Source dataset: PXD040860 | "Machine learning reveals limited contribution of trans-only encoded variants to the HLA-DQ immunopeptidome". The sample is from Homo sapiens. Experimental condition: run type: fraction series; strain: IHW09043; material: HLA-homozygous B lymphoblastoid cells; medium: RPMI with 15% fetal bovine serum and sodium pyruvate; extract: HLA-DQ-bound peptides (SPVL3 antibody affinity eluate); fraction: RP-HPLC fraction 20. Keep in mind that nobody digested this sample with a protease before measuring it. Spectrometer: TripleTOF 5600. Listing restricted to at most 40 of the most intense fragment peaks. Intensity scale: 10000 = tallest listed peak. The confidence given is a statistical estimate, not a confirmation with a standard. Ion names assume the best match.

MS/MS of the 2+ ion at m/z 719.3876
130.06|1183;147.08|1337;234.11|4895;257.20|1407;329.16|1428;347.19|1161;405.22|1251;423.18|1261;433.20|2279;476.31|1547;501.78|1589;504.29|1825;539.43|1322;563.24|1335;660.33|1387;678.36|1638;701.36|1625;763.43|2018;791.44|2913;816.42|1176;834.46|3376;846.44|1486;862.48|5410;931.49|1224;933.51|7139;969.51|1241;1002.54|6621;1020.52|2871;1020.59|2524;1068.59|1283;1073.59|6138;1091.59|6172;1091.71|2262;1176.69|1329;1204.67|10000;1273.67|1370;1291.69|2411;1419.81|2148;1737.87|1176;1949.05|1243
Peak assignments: 234.11 is y2 +SQ, 347.19 is y3 +L, 504.29 is b5, 678.36 is b7 +SS, 791.44 is b8 +L, 862.48 is b9 +A, 933.51 is b10 +A, 1091.59 is b12 +SA, 1204.67 is b13 +L, 1291.69 is b14 +S, 660.33 is b7-H2O, 1002.54 is b11-H2O, 501.78 is b11-H2O++, 1073.59 is b12-H2O, 1273.67 is b14-H2O
Top candidate: VGPLHSSLAASALSQ
Confidence: 99%
PTMs: none
Monoisotopic mass: 1436.7623 Da
Precursor mass error: -1.2 ppm
Bonds covered: 8 of 14
Neutral mass: 1436.761 Da